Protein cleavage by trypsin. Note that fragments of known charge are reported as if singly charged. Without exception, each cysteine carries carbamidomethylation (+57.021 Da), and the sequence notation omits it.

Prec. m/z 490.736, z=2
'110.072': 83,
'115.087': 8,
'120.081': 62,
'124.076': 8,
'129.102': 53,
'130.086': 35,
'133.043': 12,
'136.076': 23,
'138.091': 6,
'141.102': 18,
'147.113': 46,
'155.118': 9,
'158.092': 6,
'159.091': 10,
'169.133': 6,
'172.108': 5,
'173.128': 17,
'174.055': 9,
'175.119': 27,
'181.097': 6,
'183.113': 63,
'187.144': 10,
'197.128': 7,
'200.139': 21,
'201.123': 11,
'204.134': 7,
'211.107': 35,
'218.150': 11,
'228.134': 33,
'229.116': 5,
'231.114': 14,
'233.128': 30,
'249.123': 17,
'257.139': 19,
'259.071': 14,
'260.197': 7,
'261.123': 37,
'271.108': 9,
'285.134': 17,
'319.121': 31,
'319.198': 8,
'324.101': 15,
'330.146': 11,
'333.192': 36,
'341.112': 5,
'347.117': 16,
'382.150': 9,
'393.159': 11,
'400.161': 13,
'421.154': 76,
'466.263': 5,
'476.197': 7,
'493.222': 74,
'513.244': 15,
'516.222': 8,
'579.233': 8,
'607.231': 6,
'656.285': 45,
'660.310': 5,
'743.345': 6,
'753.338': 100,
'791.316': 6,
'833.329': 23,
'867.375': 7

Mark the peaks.
147.113	y1+
333.192	y2+
493.222	y3+
656.285	y4+
753.338	y5+
867.375	y6+
228.134	b2+
129.102	y1-H2O+
130.086	y1-NH3+
476.197	y3-NH3+
211.107	b2-NH3+
200.139	a2+
421.154	int(PYC)
607.231	int(PYCW)
133.043	imm C(cam)
136.076	imm Y
159.091	imm W

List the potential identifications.
INPYCWK [0.99]

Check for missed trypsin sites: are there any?
None.

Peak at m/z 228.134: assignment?
The peak at m/z 228.134 belongs to b2+, i.e. the first 2 residues (IN), charge 1+.